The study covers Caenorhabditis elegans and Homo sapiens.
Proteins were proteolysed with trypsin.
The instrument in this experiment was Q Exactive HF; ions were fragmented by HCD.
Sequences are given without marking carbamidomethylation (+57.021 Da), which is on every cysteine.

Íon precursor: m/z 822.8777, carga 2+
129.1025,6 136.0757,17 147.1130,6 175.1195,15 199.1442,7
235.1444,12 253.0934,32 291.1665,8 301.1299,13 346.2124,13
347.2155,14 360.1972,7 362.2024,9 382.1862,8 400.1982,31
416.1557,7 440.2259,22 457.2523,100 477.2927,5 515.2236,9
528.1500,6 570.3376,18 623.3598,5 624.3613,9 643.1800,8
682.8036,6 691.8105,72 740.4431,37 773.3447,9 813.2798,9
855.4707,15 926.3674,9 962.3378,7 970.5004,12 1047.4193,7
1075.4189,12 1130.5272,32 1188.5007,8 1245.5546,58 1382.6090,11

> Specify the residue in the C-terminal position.
R, that is, arginine.

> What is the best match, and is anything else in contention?
VYHDCDDGIIPGQR (confident, 99%)

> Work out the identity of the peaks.
175.1195: y1
360.1972: y3
457.2523: y4
570.3376: y5
740.4431: y7
855.4707: y8
970.5004: y9
1130.5272: y10
1245.5546: y11
1382.6090: y12
691.8105: y12++
773.3447: y13++
400.1982: b3
515.2236: b4
962.3378: b8
1075.4189: b9
1188.5007: b10
440.2259: y4-NH3
682.8036: y12-H2O++
382.1862: b3-H2O
235.1444: a2
1047.4193: a9
253.0934: int HD
301.1299: int YH
416.1557: int YHD
528.1500: int HDCD
136.0757: Y immonium

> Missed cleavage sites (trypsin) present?
No.

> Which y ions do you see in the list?
y1, y3, y4, y5, y7, y8, y9, y10, y11, y12 and y13.